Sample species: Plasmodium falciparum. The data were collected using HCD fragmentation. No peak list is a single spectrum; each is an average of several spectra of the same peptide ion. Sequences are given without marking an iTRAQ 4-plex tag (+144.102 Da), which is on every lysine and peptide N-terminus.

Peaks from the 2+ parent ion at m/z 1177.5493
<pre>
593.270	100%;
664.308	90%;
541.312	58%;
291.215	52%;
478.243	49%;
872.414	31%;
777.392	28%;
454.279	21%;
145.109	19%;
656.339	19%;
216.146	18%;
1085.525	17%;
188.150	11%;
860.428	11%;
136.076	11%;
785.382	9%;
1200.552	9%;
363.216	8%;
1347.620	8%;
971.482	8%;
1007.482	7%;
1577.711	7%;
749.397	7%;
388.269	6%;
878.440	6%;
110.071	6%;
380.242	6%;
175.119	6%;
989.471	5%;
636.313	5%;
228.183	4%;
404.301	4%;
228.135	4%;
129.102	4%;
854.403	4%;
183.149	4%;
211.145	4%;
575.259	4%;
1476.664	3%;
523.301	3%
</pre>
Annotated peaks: 136.08 (imm Y) | 145.11 (intact tag) | 188.15 (a(1)) | 216.15 (b(1)) | 291.22 (y(1)) | 363.22 (b(2)) | 454.28 (y(2)) | 478.24 (b(3)) | 523.30 (y(3)-H2O) | 541.31 (y(3)) | 575.26 (b(4)-H2O) | 593.27 (b(4)) | 636.31 (a(5)) | 656.34 (y(4)) | 664.31 (b(5)) | 749.40 (a(6)) | 777.39 (b(6)) | 785.38 (y(5)) | 854.40 (y(6)-H2O) | 860.43 (b(7)-H2O) | 872.41 (y(6)) | 878.44 (b(7)) | 971.48 (y(7)) | 989.47 (b(8)-H2O) | 1007.48 (b(8)) | 1085.53 (y(8)) | 1200.55 (y(9)) | 1347.62 (y(10)) | 1476.66 (y(11)) | 1577.71 (y(12))
Potential peptides:
#1 AFDDAITEFDNVSEDSYK [secure, 99%]
Mods: only the fixed ones; Calculated mass: 2353.0841 Da; Share of listed intensity explained: 93%; From protein: 14-3-3 protein I (14-3-3I, C0H4V6)